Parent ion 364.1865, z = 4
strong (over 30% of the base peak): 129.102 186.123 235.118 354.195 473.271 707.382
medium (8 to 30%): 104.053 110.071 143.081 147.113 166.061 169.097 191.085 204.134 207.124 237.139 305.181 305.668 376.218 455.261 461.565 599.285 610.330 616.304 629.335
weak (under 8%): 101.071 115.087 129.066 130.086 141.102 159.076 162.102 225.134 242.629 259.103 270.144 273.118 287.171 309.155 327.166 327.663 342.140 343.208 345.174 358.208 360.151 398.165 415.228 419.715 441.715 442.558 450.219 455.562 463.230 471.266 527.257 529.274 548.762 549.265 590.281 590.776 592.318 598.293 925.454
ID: AGKTGNSMPHPATGK
Probability: 99%
Formula: C60H100N20O20S | Mass error: +1.7 ppm | Bond coverage: 14 of 14 | Measured neutral mass: 1452.717 Da
Labelled peaks:
- 473.271: y5
- 129.102: y1-18
- 235.118: internal PH
- 707.382: y7
- 186.123: y2-18
- 354.195: y7(2+)
- 110.071: immonium H
- 104.053: immonium M
- 305.181: y3
- 237.139: y5(2+)
- 207.124: internal PH-28
- 376.218: y4
- 305.668: y6(2+)
- 169.097: internal PA
- 599.285: y12(2+)
- 204.134: y2
- 461.565: y14(3+)
- 610.330: y6
- 616.304: b7
- 147.113: y1
- 455.261: y5-18
- 141.102: internal PA-28
- 130.086: y1-17
- 287.171: y3-18
- 590.776: y12-17(2+)
- 270.144: internal PAT
- 327.166: internal PATG
- 159.076: internal TG
- 360.151: internal TGNS
- 129.066: b2
- 415.228: b5
- 925.454: y9
- 358.208: b4
- 590.281: y12-18(2+)
- 549.265: y11(2+) isotope
- 259.103: internal GNS
- 529.274: b6
- 463.230: y9(2+)
- 309.155: y9(3+)
- 592.318: y6-18
- 548.762: y11(2+)
- 101.071: a2
- 442.558: y13(3+)
- 598.293: b7-18
- 419.715: y8(2+)
- 273.118: internal TGN

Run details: In terms of species, the sample is from Homo sapiens. Recorded for this sample: strain: HEK293T; material: cells. Digestion was done with trypsin. The method of fragmentation was HCD.